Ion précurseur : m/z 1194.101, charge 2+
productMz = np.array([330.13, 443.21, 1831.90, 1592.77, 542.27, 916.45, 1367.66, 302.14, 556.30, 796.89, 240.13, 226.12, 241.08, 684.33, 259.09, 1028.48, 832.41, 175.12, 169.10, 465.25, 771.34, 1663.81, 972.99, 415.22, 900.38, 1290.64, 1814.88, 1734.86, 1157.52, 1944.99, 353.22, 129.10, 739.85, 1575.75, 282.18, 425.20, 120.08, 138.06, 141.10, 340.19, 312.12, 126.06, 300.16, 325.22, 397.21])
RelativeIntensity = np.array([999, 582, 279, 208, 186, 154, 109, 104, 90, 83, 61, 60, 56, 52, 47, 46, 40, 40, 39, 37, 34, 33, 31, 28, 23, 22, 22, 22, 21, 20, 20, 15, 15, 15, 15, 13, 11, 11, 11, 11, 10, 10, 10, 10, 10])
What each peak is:
y(1)	175.12
y(4)	542.27
y(6)	771.34
y(7)	900.38
y(8)	1028.48
y(9)	1157.52
y(11)	1367.66
y(11)²⁺	684.33
y(13)	1592.77
y(13)²⁺	796.89
y(14)	1663.81
y(14)²⁺	832.41
y(15)	1734.86
y(16)	1831.90
y(16)²⁺	916.45
y(17)	1944.99
y(17)²⁺	972.99
b(2)	259.09
b(3)	330.13
b(4)	443.21
b(5)	556.30
y(12)-NH3²⁺	739.85
y(13)-NH3	1575.75
y(16)-NH3	1814.88
b(2)-H2O	241.08
b(3)-H2O	312.12
b(4)-H2O	425.20
a(3)	302.14
a(4)	415.22
PA-CO internal	141.10
PA internal	169.10
PQ internal	226.12
PAA internal	240.13
LPA internal	282.18
DAL internal	300.16
PLE internal	340.19
LPAA internal	353.22
PAAPQ internal	465.25
imm. F	120.08
ID: (+42.01)-TDALLPAAPQPLEKENDGYFR
Confidence: 99%
Mods: acetylation on the N-terminus
Elemental formula: C107H163N27O35
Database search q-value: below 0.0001
From protein: Rhophilin-2 (RHPN2, Q8IUC4)
Organism: Homo sapiens

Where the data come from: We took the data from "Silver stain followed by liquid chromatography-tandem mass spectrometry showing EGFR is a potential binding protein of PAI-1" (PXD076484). Species of origin: Homo sapiens. Recorded for this sample: strain: Panc-1; material: pancreatic ductal adenocarcinoma cells; treatment: pull-down with bait Flag-PAI-1; extract: anti-Flag immunoprecipitate. Digestion: trypsin. Setup: Q Exactive Plus, HCD.